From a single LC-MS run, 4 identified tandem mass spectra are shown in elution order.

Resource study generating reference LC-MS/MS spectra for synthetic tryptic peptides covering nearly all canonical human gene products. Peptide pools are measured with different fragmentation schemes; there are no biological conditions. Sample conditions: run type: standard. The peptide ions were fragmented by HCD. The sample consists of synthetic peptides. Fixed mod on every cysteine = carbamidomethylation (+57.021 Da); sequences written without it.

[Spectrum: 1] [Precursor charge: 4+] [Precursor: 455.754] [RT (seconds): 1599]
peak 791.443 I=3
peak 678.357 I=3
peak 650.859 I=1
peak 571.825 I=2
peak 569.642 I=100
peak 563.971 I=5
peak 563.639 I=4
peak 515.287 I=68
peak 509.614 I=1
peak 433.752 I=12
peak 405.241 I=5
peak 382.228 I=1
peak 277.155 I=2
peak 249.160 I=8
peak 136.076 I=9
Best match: IYSRASLYGPNIGRPR, good
Mods: none | Molecular formula: C81H130N26O22 | Theoretical neutral mass: 1818.9853 Da | Share of listed intensity explained: 95%
Matched peaks: imm. Y = 136.076, a2+ = 249.160, b2+ = 277.155, y7++ = 405.241, y8++ = 433.752, y9++ = 515.287, y15+++ = 569.642, y10++ = 571.825, y12++ = 650.859, b6+ = 678.357, b7+ = 791.443

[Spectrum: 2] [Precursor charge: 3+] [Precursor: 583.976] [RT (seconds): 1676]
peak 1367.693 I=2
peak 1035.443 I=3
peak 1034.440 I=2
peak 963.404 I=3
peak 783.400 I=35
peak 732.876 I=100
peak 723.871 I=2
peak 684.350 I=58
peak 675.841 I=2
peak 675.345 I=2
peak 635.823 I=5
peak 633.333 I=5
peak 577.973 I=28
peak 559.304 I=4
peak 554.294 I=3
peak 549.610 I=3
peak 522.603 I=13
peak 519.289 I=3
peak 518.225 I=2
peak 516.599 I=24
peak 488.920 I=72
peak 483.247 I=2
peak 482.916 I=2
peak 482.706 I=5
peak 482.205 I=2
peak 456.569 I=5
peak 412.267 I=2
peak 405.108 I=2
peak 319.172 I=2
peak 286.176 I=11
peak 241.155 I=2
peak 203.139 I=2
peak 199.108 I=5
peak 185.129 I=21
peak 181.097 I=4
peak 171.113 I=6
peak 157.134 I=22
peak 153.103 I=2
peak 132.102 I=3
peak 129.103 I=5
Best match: ALTPPSYSTAKNSLGSR, good
Mods: none | Molecular formula: C75H124N22O26 | Theoretical neutral mass: 1748.9057 Da | Share of listed intensity explained: 84%
Matched peaks: a2+ = 157.134, internal LG = 171.113, internal TP-H2O = 181.097, b2+ = 185.129, internal TP = 199.108, b3+ = 286.176, y3+ = 319.172, y14+++ = 488.920, y5+ = 519.289, y15+++ = 522.603, b11++ = 559.304, precursor-H2O+++ = 577.973, y6+ = 633.333, y12++ = 635.823, y13-H2O++ = 675.345, y13-NH3++ = 675.841, y13++ = 684.350, y14-H2O++ = 723.871, y14++ = 732.876, y15++ = 783.400, y13+ = 1367.693

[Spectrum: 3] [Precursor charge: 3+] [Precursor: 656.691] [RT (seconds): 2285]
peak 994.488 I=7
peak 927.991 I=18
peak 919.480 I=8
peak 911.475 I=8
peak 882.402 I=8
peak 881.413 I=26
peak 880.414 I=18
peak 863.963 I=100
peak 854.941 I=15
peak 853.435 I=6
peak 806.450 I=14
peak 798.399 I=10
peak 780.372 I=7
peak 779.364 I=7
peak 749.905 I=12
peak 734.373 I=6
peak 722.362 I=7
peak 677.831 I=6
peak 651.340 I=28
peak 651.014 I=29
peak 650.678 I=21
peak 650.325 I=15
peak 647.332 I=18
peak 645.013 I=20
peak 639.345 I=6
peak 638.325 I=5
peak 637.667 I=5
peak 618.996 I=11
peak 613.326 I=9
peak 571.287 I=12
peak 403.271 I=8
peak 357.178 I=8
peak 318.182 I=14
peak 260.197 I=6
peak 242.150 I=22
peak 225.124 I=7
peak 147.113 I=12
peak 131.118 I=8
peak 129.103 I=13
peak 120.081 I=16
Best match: LQDLTLRCTDHLEILK, good
Mods: only the fixed ones | Molecular formula: C85H146N24O27S | Theoretical neutral mass: 1967.0510 Da | Share of listed intensity explained: 51%
Matched peaks: y1-H2O+ = 129.103, y1+ = 147.113, b2-NH3+ = 225.124, b2+ = 242.150, y2+ = 260.197, b3+ = 357.178, y15+++ = 618.996, precursor-NH3+++ = 651.014, y12++ = 749.905, b13++ = 798.399, y13++ = 806.450, b14++ = 854.941, y14++ = 863.963, b15++ = 911.475, y15-NH3++ = 919.480, y15++ = 927.991

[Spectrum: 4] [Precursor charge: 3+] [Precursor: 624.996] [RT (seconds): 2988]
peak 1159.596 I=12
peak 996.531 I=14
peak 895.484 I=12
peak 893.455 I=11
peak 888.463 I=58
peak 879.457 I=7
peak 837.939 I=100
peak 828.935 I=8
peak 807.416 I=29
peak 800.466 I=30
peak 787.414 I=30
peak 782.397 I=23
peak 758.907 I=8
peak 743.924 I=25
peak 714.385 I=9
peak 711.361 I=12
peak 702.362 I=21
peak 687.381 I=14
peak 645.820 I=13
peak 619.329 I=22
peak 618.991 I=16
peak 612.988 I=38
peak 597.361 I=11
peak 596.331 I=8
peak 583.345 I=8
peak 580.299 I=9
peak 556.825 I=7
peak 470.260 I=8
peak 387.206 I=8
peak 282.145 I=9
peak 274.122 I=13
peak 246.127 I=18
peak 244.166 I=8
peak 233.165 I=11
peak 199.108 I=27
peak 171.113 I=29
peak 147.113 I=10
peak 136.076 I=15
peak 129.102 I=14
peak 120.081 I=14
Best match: PTTGLLMYTLATRFCK, firm
Mods: only the fixed ones | Molecular formula: C84H137N21O23S2 | Theoretical neutral mass: 1871.9638 Da | Share of listed intensity explained: 69%
Matched peaks: imm. F = 120.081, y1-H2O+ = 129.102, imm. Y = 136.076, y1+ = 147.113, a2+ = 171.113, b2+ = 199.108, b3-H2O+ = 282.145, b5+ = 470.260, y9++ = 580.299, b6+ = 583.345, precursor-H2O+++ = 618.991, precursor-H2O+++ isotope = 619.329, y10++ = 645.820, y11++ = 702.362, y5+ = 711.361, b7+ = 714.385, y12++ = 758.907, y6+ = 782.397, y13++ = 787.414, y14-H2O++ = 828.935, y14++ = 837.939, y15-H2O++ = 879.457, y15++ = 888.463, y7+ = 895.484, y8+ = 996.531, y9+ = 1159.596